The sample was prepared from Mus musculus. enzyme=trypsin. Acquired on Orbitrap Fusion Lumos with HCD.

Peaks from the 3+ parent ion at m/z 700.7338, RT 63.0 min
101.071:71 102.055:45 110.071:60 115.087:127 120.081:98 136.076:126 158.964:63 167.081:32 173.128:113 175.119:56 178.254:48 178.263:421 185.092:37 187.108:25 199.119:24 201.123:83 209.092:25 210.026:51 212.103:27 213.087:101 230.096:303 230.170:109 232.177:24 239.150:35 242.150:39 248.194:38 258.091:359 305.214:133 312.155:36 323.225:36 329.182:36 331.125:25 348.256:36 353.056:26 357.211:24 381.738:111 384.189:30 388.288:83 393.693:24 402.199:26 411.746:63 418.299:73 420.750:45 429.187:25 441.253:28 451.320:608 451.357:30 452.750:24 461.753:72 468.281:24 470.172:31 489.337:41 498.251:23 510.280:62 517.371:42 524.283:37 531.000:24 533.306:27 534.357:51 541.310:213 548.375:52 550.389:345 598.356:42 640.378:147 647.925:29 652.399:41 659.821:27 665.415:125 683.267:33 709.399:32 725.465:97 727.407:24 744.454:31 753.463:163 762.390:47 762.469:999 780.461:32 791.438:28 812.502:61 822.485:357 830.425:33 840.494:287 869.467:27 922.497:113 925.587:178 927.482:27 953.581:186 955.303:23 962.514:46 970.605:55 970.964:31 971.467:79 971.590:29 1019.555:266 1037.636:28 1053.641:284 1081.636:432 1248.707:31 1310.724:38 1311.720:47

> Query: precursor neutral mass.
Evaluating 3 × (m/z − 1.00728) gives 2099.180 Da.

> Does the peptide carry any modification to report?
Affirmative: carbamidomethylation on C12 and a TMTpro tag on K16.

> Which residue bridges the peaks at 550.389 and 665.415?
The gap amounts to 115.026; the matching residue is aspartate (D) at residue mass 115.027.

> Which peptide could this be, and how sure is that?
VRLGDVISIQPC[Carbamidomethyl]PDVK[TMTpro], 0.99

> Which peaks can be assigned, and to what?
immonium Q	101.071
b2-NH3²⁺	120.081
int IS-CO	173.128
int PD-CO	185.092
int IS	201.123
int PD	213.087
int PC[Carbamidomethyl]-CO	230.096
b2-NH3	239.150
int IQ	242.150
int PC[Carbamidomethyl]	258.091
tag ion	305.214
int PDV	312.155
int SIQ	329.182
y4²⁺	381.738
b8-H2O²⁺	411.746
b8²⁺	420.750
y1	451.320
y5-H2O²⁺	452.750
y5²⁺	461.753
int PC[Carbamidomethyl]PD	470.172
y6²⁺	510.280
b5-NH3	524.283
b5	541.310
y2	550.389
b6	640.378
y3	665.415
a7	725.465
y4-H2O	744.454
b7	753.463
y4	762.469
a8	812.502
b8-H2O	822.485
b8	840.494
y5	922.497
a9	925.587
b9	953.581
y6	1019.555
a10	1053.641
b10	1081.636

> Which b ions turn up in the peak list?
b5, b6, b7, b8, b9 and b10.

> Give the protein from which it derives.
Transitional endoplasmic reticulum ATPase (Vcp, Q01853), residues 94 to 109.